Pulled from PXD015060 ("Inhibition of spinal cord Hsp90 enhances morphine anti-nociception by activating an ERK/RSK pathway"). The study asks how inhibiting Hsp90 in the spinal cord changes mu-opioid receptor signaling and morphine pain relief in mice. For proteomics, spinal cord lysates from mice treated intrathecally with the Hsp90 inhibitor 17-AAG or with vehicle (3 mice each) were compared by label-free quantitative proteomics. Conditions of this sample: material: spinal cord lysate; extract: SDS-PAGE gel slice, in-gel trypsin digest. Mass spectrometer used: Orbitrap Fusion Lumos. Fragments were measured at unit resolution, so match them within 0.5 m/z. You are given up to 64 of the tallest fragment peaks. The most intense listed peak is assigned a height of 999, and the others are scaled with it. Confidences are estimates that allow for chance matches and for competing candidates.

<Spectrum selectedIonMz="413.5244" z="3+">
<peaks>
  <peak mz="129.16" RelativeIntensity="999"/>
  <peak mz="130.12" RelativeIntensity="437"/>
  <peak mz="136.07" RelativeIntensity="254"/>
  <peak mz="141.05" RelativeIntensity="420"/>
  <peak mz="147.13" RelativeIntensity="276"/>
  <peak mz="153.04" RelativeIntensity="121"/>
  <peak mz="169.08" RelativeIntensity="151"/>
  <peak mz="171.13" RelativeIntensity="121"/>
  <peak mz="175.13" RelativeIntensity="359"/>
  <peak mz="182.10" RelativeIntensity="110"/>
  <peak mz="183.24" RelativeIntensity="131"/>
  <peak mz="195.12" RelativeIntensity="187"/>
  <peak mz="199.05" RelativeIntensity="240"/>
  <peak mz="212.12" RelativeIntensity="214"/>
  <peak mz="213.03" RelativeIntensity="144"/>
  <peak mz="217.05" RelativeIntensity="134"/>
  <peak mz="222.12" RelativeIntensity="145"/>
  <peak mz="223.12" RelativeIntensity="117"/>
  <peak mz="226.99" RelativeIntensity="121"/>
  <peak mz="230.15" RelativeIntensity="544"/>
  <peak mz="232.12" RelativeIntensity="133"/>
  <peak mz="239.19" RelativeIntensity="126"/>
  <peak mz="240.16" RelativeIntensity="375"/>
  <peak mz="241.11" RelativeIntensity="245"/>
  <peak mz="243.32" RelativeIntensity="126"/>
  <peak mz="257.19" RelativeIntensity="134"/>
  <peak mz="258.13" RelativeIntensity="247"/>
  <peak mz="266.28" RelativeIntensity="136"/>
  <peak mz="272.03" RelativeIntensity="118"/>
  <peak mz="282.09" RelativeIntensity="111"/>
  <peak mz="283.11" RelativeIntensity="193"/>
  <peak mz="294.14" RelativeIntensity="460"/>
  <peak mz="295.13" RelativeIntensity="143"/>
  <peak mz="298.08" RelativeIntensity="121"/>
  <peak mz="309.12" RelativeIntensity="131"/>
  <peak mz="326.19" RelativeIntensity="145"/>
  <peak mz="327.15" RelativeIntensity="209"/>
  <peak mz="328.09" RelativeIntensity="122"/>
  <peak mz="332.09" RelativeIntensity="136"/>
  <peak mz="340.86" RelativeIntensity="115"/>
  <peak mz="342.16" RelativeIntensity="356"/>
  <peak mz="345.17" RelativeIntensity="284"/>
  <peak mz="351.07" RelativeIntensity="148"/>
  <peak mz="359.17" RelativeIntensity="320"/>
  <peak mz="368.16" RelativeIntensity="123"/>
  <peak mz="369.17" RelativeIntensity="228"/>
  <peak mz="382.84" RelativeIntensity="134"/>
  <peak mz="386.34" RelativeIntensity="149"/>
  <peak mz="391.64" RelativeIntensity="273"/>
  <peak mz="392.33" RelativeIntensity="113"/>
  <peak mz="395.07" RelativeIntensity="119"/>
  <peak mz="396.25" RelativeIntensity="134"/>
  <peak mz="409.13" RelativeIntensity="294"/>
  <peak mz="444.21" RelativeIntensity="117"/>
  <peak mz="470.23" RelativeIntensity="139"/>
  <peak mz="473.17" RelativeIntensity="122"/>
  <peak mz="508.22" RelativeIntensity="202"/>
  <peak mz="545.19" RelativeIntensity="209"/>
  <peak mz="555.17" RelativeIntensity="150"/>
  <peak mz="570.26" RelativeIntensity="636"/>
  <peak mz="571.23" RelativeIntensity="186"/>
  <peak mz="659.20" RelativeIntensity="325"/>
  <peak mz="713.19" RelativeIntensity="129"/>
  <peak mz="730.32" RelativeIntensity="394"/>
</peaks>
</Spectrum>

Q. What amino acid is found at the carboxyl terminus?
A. It is lysine (K).

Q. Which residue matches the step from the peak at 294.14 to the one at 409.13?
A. Peak-to-peak difference 114.99; matches aspartate (D), residue mass 115.03.

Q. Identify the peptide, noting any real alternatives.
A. KEQESEVDM[Oxidation]K 99%

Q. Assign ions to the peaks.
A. y_1 +K (147.13), y_2 +M[Oxidation] (294.14), y_3 +D (409.13), y_4 +V (508.22), b_2 +KE (258.13), b_8^2 (473.17), y_1-H2O (129.16), b_2-H2O (240.16), b_3-H2O (368.16), b_3-NH3 (369.17), a_2 (230.15)

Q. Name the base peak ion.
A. The ion at m/z 129.16 is y_1-H2O, corresponding to the last residue (K), charge 1+ after loss of water.

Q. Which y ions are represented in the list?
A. y1, y2, y3 and y4.

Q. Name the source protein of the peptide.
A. NADH dehydrogenase [ubiquinone] iron-sulfur protein 8, mitochondrial (Ndufs8, Q8K3J1), residues 42 to 51.